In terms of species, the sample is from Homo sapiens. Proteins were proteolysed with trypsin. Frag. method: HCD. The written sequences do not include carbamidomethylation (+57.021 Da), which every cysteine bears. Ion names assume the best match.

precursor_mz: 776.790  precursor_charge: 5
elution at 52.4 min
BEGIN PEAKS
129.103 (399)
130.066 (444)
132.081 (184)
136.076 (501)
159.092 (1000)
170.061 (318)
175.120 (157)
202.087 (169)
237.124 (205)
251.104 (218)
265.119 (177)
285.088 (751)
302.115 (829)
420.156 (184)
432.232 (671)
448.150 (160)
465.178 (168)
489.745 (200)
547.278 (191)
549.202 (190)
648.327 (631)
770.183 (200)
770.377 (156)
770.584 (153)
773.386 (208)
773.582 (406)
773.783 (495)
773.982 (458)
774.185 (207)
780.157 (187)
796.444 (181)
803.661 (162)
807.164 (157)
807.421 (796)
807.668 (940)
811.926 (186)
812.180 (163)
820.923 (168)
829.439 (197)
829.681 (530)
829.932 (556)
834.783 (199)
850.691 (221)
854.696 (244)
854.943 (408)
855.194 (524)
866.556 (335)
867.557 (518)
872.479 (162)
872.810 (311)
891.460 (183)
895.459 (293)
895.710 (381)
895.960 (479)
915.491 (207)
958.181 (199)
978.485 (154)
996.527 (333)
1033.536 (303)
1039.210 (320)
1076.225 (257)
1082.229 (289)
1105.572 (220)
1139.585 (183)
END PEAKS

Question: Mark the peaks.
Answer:
- immonium W, 159.092
- b2, 302.115
- y6^2, 432.232
- y4, 648.327
- immonium Y, 136.076
- p-NH3^5 M+2, 773.783
- p-NH3^5 M+3, 773.982
- p-NH3^5 M+1, 773.582
- y23^3, 996.527
- y24^3, 1039.210
- y20^3 M+1, 872.810
- y26^3, 1105.572
- p-NH3^5, 773.386
- y21^3, 915.491
- y7^2, 489.745
- y19^3, 834.783
- y22^3, 958.181
- y3, 547.278
- y18^3, 796.444
- b3, 465.178
- y20^3, 872.479
- y1, 175.120
- y7, 978.485

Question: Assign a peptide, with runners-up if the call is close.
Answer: WDYTAQQDQELDIKKNERLWLLDDSKTWWR [high, 99%]